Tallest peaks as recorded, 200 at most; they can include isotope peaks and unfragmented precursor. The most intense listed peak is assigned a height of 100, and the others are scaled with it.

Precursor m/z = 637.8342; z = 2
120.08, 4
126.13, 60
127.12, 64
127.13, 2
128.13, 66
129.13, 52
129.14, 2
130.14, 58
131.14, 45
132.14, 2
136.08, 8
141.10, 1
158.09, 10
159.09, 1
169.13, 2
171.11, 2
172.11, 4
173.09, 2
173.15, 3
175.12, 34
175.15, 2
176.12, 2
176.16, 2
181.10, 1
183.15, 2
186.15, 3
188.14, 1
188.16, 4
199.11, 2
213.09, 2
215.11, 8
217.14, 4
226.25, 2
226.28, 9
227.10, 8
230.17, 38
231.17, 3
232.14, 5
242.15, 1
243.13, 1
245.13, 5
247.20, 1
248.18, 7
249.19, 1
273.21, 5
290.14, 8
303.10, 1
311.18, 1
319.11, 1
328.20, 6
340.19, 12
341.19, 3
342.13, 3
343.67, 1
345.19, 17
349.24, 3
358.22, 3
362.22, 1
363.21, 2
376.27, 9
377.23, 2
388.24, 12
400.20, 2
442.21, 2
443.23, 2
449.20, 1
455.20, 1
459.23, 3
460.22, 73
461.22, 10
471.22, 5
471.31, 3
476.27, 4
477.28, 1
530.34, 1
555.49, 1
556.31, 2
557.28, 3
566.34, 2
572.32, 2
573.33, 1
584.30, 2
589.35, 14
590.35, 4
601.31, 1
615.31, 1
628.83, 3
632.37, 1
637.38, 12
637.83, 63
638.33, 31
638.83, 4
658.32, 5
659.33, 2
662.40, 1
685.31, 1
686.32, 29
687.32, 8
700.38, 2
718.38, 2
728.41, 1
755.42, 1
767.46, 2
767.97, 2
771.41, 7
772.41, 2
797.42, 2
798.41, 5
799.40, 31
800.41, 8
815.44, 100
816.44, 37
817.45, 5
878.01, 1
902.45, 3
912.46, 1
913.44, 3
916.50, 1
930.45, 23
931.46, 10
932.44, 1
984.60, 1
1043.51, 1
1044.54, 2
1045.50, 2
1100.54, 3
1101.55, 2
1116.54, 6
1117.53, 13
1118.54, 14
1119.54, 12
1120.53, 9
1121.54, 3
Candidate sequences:
#1 (tmt)-DDPELMLGR (0.99)
Molecular formula: C51[13C]4H92N13[15N]O18S; Mass error: -0.1 ppm; Explained intensity: 82%; Backbone bonds with an ion: 8 of 8; Source protein: Serine/threonine-protein kinase mTOR (MTOR, P42345); Precursor neutral mass: 1273.654 Da
Marked peaks:
mz,ion
126.13,reporter ion
127.12,reporter ion
127.13,reporter ion
128.13,reporter ion
129.13,reporter ion
129.14,reporter ion
130.14,reporter ion
131.14,reporter ion
132.14,reporter ion iso1
158.09,y1-NH3
171.11,internal LG
175.12,y1
176.12,y1 iso1
199.11,internal PE-CO
213.09,internal DP
215.11,y2-NH3
217.14,internal LM-CO
227.10,internal PE
230.17,intact tag
231.17,intact tag iso1
232.14,y2
243.13,internal EL
245.13,internal LM
328.20,y3-NH3
340.19,internal PEL
341.19,internal PEL iso1
342.13,internal DPE
345.19,b1
442.21,b2-H2O
460.22,b2
461.22,b2 iso1
471.22,internal PELM
476.27,y4
557.28,b3
572.32,y5-NH3
573.33,y5-NH3 iso1
589.35,y5
590.35,y5 iso1
628.83,precursor-H2O++
637.83,precursor++
638.33,precursor++ iso1
638.83,precursor++ iso2
658.32,a4
659.33,a4 iso1
686.32,b4
687.32,b4 iso1
700.38,y6-H2O
718.38,y6
771.41,a5
772.41,a5 iso1
797.42,y7-H2O
798.41,y7-NH3
799.40,b5
800.41,b5 iso1
815.44,y7
816.44,y7 iso1
817.45,y7 iso2
902.45,a6
912.46,y8-H2O
913.44,y8-NH3
930.45,b6
931.46,b6 iso1
1043.51,b7
1100.54,b8
1101.55,b8 iso1

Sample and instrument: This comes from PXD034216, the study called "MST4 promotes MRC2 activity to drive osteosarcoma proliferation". The sample under study is from Homo sapiens. The sample: strain: SaOS-2; material: osteosarcoma cells; tmt mix: MST4 overexpression and empty vector control, three replicates each. The sample was digested using trypsin. Setup: Orbitrap Fusion, HCD.